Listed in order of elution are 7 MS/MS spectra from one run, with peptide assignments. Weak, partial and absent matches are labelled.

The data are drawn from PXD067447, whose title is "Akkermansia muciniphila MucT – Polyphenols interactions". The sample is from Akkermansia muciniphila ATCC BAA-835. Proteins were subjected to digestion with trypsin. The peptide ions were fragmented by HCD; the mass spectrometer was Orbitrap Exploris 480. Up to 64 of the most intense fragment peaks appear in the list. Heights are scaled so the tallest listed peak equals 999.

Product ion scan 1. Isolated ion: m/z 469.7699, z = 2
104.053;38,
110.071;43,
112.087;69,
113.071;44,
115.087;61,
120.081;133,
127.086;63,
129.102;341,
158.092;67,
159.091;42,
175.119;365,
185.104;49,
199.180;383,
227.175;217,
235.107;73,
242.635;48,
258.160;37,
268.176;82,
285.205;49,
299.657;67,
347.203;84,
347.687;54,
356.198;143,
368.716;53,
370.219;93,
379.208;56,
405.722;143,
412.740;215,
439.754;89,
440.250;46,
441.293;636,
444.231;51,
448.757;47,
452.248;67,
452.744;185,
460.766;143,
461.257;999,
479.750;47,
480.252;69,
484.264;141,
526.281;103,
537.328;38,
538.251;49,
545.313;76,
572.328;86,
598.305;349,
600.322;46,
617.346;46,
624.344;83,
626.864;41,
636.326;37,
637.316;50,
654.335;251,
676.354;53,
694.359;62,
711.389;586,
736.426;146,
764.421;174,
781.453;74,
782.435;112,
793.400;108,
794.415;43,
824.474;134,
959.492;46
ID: KRQFGFR [very high, 99%]
Precursor mass error: +0.7 ppm
Share of listed intensity explained: 36%
Bond coverage: 6 of 6
Fragment assignments: 175.119 = y1, 379.208 = y3, 526.281 = y4, 654.335 = y5, 405.722 = y6^2, 285.205 = b2, 617.346 = b5, 764.421 = b6, 158.092 = y1-NH3, 637.316 = y5-NH3, 793.400 = y6-NH3, 268.176 = b2-NH3, 600.322 = b5-NH3, 736.426 = a6, 460.766 = prec-H2O^2, 461.257 = prec-NH3^2, 112.087 = immonium R-NH3, 120.081 = immonium F

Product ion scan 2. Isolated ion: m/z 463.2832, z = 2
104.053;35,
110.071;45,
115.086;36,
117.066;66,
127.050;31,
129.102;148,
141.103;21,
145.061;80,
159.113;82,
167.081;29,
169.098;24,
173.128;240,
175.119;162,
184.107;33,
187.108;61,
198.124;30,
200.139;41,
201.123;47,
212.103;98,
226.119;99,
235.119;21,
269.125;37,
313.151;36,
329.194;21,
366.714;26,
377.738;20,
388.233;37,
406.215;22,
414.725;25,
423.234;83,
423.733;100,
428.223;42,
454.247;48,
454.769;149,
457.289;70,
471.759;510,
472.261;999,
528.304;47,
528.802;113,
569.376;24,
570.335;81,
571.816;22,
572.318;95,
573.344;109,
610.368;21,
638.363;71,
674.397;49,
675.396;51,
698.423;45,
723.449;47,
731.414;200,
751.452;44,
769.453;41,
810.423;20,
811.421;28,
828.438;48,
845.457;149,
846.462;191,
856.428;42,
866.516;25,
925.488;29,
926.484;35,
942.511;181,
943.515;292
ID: RAEAPLLR [high, 90%]
Precursor mass error: +1.5 ppm
Share of listed intensity explained: 12%
Bond coverage: 6 of 7
Fragment assignments: 175.119 = y1, 569.376 = y5, 698.423 = y6, 769.453 = y7, 428.223 = b4, 638.363 = b6, 751.452 = b7, 329.194 = a3, 610.368 = a6, 723.449 = a7, 454.769 = prec-NH3^2
Probable second peptide in the scan: GSVSLPNGTGKNVR, charge 3, m/z 462.59; its peaks: 145.061 = b2, 388.233 = y3, 573.344 = y5, 674.397 = y6, 731.414 = y7, 845.457 = y8, 942.511 = y9

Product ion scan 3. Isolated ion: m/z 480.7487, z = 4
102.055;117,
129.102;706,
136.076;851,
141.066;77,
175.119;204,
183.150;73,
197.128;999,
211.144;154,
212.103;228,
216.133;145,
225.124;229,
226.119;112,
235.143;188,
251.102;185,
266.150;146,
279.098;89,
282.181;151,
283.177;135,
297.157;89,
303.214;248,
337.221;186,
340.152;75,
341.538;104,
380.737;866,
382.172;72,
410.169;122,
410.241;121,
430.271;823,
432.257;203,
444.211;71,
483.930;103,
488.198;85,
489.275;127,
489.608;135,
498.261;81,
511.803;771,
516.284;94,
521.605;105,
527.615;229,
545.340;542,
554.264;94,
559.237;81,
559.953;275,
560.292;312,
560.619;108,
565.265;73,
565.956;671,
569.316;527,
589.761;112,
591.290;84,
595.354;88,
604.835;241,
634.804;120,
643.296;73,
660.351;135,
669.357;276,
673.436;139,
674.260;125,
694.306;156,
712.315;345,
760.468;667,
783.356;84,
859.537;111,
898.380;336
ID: LM(+15.99)WSHGHNQAIINGIGR [low, 55%] or anything else [low, 45%]
Fragment assignments: 175.119 = y1, 516.284 = y5, 589.761 = b10^2, 197.128 = b2-CH4SO

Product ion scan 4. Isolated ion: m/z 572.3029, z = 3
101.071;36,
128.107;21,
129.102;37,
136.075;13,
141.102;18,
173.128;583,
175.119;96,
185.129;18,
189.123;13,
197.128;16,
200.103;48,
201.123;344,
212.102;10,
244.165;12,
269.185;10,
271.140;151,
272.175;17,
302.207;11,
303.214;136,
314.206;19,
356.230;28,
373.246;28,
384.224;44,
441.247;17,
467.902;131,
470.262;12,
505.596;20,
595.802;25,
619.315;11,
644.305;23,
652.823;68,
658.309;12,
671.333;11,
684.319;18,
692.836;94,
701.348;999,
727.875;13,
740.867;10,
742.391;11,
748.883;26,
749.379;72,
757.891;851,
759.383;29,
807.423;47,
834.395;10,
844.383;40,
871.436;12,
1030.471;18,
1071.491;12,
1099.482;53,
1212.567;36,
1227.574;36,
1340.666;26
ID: TVLPNYREFYEKR [very high, 99%]
Precursor mass error: +1.8 ppm
Share of listed intensity explained: 80%
Bond coverage: 9 of 12
Fragment assignments: 175.119 = y1, 303.214 = y2, 742.391 = y5, 871.436 = y6, 595.802 = y8^2, 652.823 = y9^2, 701.348 = y10^2, 467.902 = y10^3, 757.891 = y11^2, 505.596 = y11^3, 807.423 = y12^2, 201.123 = b2, 314.206 = b3, 644.305 = y9-NH3^2, 692.836 = y10-NH3^2, 748.883 = y11-H2O^2, 749.379 = y11-NH3^2, 173.128 = a2, 212.102 = int. PN, 136.075 = immonium Y

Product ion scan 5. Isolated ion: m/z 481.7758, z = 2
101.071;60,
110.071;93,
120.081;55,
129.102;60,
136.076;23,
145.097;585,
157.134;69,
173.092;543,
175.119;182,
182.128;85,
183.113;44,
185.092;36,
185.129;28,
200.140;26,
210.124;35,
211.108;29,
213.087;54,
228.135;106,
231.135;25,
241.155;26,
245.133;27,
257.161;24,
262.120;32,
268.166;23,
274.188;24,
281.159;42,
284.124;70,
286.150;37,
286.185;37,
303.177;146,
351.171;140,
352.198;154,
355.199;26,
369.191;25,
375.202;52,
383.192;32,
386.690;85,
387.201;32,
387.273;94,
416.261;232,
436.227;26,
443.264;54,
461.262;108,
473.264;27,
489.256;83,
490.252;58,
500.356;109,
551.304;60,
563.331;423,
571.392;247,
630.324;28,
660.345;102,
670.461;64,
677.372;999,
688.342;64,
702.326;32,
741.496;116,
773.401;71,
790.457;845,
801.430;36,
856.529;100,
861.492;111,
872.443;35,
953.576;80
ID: TALNFIQR [very high, 99%]
Precursor mass error: +2.6 ppm
Share of listed intensity explained: 64%
Bond coverage: 7 of 7
Fragment assignments: 175.119 = y1, 303.177 = y2, 416.261 = y3, 563.331 = y4, 677.372 = y5, 790.457 = y6, 861.492 = y7, 173.092 = b2, 286.150 = y2-NH3, 660.345 = y5-NH3, 268.166 = b3-H2O, 383.192 = b4-NH3, 145.097 = a2, 473.264 = prec-NH3^2, 157.134 = int. AL-CO, 185.129 = int. AL, 200.140 = int. LN-CO, 228.135 = int. LN, 262.120 = int. NF, 375.202 = int. LNF, 101.071 = immonium Q, 120.081 = immonium F

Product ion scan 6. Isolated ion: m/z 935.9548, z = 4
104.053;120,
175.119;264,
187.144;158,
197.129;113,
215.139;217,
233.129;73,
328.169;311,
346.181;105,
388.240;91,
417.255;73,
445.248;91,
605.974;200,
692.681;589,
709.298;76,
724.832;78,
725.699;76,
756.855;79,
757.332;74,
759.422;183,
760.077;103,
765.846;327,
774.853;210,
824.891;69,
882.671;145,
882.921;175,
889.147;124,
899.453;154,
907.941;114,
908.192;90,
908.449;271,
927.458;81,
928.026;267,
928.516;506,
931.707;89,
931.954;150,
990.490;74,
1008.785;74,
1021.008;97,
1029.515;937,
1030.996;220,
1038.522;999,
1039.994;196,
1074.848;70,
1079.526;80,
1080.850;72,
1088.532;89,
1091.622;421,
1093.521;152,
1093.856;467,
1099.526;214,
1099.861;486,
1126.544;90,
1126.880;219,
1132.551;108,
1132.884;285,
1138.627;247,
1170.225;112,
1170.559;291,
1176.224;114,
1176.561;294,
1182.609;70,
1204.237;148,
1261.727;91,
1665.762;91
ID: ITMVGTDSRDNSSTTVPYPEGSTRIEAVSWDGRR [high, 90%]
Precursor mass error: +1.1 ppm
Share of listed intensity explained: 56%
Bond coverage: 9 of 33
Fragment assignments: 175.119 = y1, 388.240 = y3, 908.449 = y16^2, 605.974 = y16^3, 1038.522 = y18^2, 692.681 = y18^3, 725.699 = y19^3, 927.458 = y25^3, 1099.526 = y30^3, 1132.551 = y31^3, 1176.224 = y32^3, 215.139 = b2, 346.181 = b3, 445.248 = b4, 1665.762 = b16, 899.453 = y16-H2O^2, 1029.515 = y18-H2O^2, 1079.526 = y19-NH3^2, 197.129 = b2-H2O, 328.169 = b3-H2O, 724.832 = b14-NH3^2, 774.853 = b15-H2O^2, 824.891 = b16-NH3^2, 187.144 = a2, 417.255 = a4, 931.707 = prec-NH3^4, 104.053 = immonium M, 931.954 = prec-NH3^4 13C, 1099.861 = y30^3 13C, 1132.884 = y31^3 13C, 1176.561 = y32^3 13C

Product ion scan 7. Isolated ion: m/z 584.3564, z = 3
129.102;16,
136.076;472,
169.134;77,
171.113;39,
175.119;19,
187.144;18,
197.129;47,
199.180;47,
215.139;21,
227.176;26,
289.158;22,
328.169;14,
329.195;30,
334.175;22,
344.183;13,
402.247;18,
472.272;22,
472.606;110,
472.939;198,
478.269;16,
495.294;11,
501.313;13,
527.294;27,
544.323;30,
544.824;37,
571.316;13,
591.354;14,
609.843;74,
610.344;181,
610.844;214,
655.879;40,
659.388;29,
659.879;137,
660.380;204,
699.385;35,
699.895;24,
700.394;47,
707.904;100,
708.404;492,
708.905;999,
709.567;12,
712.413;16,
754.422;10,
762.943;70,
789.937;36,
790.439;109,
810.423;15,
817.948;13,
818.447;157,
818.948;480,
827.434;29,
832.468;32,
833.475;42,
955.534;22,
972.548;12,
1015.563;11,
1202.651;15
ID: LLTLELLKQQELPGR [high, 90%]
Precursor mass error: +6.9 ppm
Share of listed intensity explained: 8%
Bond coverage: 10 of 14
Fragment assignments: 175.119 = y1, 329.195 = y3, 571.316 = y5, 699.385 = y6, 827.434 = y7, 955.534 = y8, 478.269 = y8^2, 591.354 = y10^2, 655.879 = y11^2, 712.413 = y12^2, 762.943 = y13^2, 227.176 = b2, 810.423 = y7-NH3, 754.422 = y13-NH3^2, 199.180 = a2
Probable second peptide in the scan: IGYPVMVRPSFVLGGR, charge 3, m/z 583.33; its peaks: 171.113 = b2, 334.175 = b3, 402.247 = y4, 501.313 = y5, 832.468 = y8